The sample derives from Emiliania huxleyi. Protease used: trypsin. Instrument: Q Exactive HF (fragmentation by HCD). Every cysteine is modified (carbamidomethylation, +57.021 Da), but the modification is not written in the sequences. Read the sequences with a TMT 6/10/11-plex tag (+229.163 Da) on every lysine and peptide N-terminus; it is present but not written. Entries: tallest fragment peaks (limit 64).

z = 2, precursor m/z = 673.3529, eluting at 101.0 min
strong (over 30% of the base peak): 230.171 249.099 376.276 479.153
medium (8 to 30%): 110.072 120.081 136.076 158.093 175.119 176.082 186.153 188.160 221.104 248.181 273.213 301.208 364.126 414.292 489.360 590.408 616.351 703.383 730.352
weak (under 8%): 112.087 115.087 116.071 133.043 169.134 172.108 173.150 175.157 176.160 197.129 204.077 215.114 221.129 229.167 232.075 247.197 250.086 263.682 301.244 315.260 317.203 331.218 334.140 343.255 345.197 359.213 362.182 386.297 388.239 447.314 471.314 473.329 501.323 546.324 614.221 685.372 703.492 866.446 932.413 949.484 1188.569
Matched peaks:
imm. R-17: 112.087
imm. F: 120.081
imm. Y: 136.076
y1-17: 158.093
y1: 175.119
y2-17: 215.114
cleaved tag: 230.171
a1: 273.213
b1: 301.208
y3-17: 362.182
a2: 386.297
b2: 414.292
a3: 473.329
b3: 501.323
b4: 616.351
b5-18: 685.372
b5: 703.383
y6: 730.352
b6: 866.446
y8: 932.413
b7-18: 949.484
Candidates:
  ALSDSYTFGR [almost certain, 99%]
Error: +2.7 ppm; Intensity explained: 48%; Backbone bonds with an ion: 7 of 9; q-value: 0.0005; Protein match: Peptidylprolyl isomerase (EHUX00137_LOCUS48631, A0A7S3X842); Taxon: Emiliania huxleyi; Order not fixed by the main ion series: T7-G9